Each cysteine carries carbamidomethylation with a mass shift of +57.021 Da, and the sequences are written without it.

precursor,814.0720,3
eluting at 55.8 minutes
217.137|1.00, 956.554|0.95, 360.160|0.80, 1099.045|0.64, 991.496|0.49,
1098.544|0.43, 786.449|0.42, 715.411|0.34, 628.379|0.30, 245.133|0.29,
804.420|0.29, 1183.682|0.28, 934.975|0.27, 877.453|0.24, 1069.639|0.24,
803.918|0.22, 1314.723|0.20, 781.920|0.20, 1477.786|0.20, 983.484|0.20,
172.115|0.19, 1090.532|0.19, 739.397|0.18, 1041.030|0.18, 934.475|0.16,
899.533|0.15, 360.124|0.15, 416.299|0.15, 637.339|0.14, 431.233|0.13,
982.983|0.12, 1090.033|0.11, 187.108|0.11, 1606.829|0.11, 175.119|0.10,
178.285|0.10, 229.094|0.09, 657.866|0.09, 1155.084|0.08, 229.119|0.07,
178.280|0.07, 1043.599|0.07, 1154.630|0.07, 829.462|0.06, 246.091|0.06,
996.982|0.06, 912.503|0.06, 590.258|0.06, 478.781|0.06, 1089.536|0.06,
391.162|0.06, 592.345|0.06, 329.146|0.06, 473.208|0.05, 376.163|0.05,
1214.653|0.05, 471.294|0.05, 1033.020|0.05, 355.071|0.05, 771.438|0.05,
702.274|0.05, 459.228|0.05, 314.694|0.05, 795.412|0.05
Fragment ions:
175.119  y1 +R
416.299  y3 +KI
628.379  y5 +PD
314.694  y5 2+
715.411  y6 +S
786.449  y7 +A
899.533  y8 +L
956.554  y9 +G
478.781  y9 2+
1069.639  y10 +I
1183.682  y11 +N
592.345  y11 2+
1314.723  y12 +M
657.866  y12 2+
1477.786  y13 +Y
739.397  y13 2+
1606.829  y14 +E
803.918  y14 2+
877.453  y15 2+ +F
934.475  y16 2+ +N
991.496  y17 2+ +N
1041.030  y18 2+ +V
1098.544  y19 2+ +D
1155.084  y20 2+ +L
245.133  b2 +ML
360.160  b3 +D
459.228  b4 +V
795.412  y14-NH3 2+
982.983  y17-NH3 2+
1089.536  y19-H2O 2+
1090.033  y19-NH3 2+
217.137  a2
431.233  a4
229.094  internal NN
229.119  internal LD
246.091  internal MN
329.146  internal DVN
376.163  internal NNF
391.162  internal NFE
804.420  y14 2+ isotope
934.975  y16 2+ isotope
983.484  y17-NH3 2+ isotope
1090.532  y19-NH3 2+ isotope
1099.045  y19 2+ isotope
Best match: MLDVNNFEYMNIGLASPDKIR
P(correct): 0.99
Elemental formula: C107H170N28O33S2; Theoretical neutral mass: 2439.1927 Da; Bonds covered: 18 of 20; Neutral mass: 2439.194 Da; Order not fixed by the main ion series: P17-D18, K19-I20

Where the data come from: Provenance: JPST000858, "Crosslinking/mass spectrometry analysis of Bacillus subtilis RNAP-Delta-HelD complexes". Crosslinking mass spectrometry was used to probe how binding of the delta subunit and HelD reshapes Bacillus subtilis RNA polymerase. RNAP purified from a helD/rpoE deletion strain was assembled alone, with delta, with HelD, or with both. Each complex was crosslinked with sulfo-SDA and analysed unfractionated and as size-exclusion fractions enriched for crosslinked peptides. The sample: organism: Bacillus subtilis; material: purified RNA polymerase complex; genotype: RNAP from helD and rpoE (delta) deletion strain; treatment: delta and HelD added; extract: SEC-enriched crosslinked peptides; fraction: SEC fraction 8. Proteins were cut into peptides with trypsin. The instrument was Orbitrap Fusion Lumos.